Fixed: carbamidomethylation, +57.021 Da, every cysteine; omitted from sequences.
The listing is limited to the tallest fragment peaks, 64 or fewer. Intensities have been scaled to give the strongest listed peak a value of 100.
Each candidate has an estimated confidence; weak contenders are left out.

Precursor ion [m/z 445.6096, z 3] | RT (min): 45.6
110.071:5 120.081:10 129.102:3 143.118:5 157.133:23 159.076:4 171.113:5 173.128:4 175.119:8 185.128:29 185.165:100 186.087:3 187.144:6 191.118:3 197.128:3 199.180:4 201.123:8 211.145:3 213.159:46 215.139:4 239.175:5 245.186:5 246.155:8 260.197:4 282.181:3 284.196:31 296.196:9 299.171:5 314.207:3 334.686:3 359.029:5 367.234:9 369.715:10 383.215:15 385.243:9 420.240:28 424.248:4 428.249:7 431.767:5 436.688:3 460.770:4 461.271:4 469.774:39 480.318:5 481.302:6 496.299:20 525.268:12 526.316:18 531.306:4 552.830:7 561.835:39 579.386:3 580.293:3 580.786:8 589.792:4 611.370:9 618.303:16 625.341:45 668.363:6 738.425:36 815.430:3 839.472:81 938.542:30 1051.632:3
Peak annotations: 175.119 y1; 246.155 y2; 383.215 y3; 496.299 y4; 625.341 y5; 738.425 y6; 369.715 y6++; 839.472 y7; 420.240 y7++; 938.542 y8; 469.774 y8++; 1051.632 y9; 526.316 y9++; 561.835 y10++; 611.370 y11++; 213.159 b2; 284.196 b3; 460.770 y8-H2O++; 552.830 y10-H2O++; 579.386 b6-H2O; 185.165 a2; 143.118 int(VA-CO); 157.133 int(AL-CO); 171.113 int(VA); 173.128 int(VT-CO); 185.128 int(AL); 187.144 int(TI-CO); 197.128 int(TI-H2O); 201.123 int(VT); 215.139 int(TI); 296.196 int(LVT-H2O); 314.207 int(LVT); 385.243 int(ALVT); 110.071 imm. H; 461.271 y8-H2O++ M+1
Leading candidate: IVALVTIEIHAR
ID confidence: almost certain
Precursor error: -0.9 ppm

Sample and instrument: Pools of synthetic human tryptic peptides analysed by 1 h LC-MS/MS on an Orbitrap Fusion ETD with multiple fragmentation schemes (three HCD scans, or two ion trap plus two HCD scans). The sample: run type: standard. Tandem mass spectra were obtained by HCD. Sample: chemically synthesised peptides.